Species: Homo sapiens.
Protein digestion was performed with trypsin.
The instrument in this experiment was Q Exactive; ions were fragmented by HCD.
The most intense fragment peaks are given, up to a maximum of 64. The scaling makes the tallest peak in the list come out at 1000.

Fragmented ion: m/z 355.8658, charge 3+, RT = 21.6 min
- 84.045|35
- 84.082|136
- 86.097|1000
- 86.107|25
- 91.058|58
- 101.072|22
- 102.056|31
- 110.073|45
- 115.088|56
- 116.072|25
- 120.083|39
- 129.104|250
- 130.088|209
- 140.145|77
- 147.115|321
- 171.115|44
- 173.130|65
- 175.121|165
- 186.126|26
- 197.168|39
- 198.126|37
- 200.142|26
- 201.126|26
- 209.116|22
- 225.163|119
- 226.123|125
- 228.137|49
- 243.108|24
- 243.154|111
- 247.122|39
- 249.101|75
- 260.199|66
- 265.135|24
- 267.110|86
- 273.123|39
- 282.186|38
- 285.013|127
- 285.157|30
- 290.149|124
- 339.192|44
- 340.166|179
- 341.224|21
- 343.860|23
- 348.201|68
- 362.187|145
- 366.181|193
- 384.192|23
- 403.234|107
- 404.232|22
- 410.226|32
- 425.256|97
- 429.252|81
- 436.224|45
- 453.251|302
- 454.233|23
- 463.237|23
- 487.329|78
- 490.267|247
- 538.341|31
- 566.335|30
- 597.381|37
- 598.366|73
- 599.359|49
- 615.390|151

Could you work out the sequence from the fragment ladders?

Neutral mass 1064.576 Da (precursor m/z 355.8658, 3+).

The y ions, taken from the C-terminus, build up from water plus a proton (19.018):
y1 175.121: +156.103 = R
y2 290.149: +115.028 = D
y3 403.234: +113.085 = L/I
y4 490.267: +87.033 = S
Going from the last y ion to the whole peptide (MH+): 575.32 = a gap of unknown composition

Reading from the N-terminal end, the b series starts at a proton (1.007):
b2 267.110: +266.103 = a gap, perhaps E + H
b3 366.181: +99.071 = V
b4 463.237: +97.056 = P

Joining the ladders at b 463.237 and y 490.267: 113.09 = L/I

These singly charged ions give only part of the sequence: <266.103>VPLSLDR. Each L may be isoleucine.

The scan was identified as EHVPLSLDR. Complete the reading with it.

Gap 266.103 -> EH (266.102)
Whole peptide: calculated 1064.561 Da, measured 1064.576.

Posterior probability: 99%
Peak assignments:
y1: 175.12
y2: 290.15
y3: 403.23
y4: 490.27
b2: 267.11
b3: 366.18
b4: 463.24
y2-NH3: 273.12
b2-H2O: 249.10
a1: 102.06
E-H2O immonium: 84.05
L/I immonium: 86.10
H immonium: 110.07